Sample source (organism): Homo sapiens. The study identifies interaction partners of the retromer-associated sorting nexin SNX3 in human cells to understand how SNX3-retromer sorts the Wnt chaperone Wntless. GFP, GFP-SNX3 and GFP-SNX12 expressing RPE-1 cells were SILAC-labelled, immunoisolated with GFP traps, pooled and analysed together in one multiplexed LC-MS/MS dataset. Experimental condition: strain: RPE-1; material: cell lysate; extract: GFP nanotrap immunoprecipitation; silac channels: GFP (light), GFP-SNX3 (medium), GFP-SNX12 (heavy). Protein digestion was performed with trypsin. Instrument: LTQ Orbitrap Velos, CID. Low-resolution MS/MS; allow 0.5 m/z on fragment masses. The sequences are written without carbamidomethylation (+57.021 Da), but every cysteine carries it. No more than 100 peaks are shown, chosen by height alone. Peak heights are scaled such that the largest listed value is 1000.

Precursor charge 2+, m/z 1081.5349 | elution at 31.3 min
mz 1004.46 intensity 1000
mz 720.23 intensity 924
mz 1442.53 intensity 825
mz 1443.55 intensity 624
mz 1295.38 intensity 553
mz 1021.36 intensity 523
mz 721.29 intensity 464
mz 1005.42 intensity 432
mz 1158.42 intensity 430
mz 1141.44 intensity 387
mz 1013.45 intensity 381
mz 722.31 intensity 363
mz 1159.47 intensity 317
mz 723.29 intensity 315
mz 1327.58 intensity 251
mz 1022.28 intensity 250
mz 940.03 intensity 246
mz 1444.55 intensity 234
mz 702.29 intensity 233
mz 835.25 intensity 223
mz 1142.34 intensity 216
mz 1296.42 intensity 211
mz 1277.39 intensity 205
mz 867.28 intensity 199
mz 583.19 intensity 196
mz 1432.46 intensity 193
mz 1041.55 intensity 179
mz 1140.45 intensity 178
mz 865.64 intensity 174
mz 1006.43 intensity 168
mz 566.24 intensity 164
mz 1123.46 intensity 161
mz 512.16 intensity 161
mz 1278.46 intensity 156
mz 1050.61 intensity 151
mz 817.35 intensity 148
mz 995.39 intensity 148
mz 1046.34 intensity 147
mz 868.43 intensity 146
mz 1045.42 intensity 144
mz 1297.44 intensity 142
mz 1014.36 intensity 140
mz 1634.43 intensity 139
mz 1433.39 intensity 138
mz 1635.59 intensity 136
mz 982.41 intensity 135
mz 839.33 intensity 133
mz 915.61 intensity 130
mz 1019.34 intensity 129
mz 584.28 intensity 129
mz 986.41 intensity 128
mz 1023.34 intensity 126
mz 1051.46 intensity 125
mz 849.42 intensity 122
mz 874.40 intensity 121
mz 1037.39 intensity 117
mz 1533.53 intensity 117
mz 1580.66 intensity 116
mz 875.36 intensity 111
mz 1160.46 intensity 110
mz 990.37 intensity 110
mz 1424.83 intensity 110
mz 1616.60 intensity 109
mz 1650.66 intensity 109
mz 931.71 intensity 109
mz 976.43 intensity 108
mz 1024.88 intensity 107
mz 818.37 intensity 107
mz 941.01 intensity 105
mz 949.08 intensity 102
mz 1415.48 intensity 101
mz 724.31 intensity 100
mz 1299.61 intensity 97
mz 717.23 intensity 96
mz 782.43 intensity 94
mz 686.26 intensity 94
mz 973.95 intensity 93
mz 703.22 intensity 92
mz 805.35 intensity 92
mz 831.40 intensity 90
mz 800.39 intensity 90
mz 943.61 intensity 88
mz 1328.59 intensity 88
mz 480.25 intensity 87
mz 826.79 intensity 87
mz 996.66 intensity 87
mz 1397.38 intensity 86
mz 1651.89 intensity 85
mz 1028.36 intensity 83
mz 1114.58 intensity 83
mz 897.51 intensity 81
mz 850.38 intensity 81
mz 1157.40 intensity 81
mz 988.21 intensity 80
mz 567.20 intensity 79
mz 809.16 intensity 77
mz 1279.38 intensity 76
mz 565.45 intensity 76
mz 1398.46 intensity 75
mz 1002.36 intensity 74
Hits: {"LTTVLTTHHHWDHAGGNEK(+8.01)": "secure, 99%"}
Mods: a heavy SILAC label on K19
Mass error: +0.4 ppm
Cleavages seen: 10 of 18
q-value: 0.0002
Protein match: Hydroxyacylglutathione hydrolase, mitochondrial (HAGH, Q16775)
Position in protein: 95-113
Order not fixed by the main ion series: T2-T6, G15-K19
Labelled peaks:
512.16 → y5
583.19 → y6
702.29 → a7
720.23 → y7
721.29 → y7 iso1
835.25 → y8
839.33 → a8
849.42 → b8-H2O
850.38 → b8-H2O iso1
867.28 → b8
986.41 → b9-H2O
1004.46 → b9
1005.42 → b9 iso1
1021.36 → y9
1022.28 → y9 iso1
1024.88 → y18^2
1123.46 → b10-H2O
1141.44 → b10
1142.34 → b10 iso1
1158.42 → y10
1159.47 → y10 iso1
1295.38 → y11
1296.42 → y11 iso1
1327.58 → b11
1328.59 → b11 iso1
1415.48 → y12-NH3
1432.46 → y12
1433.39 → y12 iso1
1442.53 → b12
1443.55 → b12 iso1
1533.53 → y13
1616.60 → y14-H2O
1650.66 → b14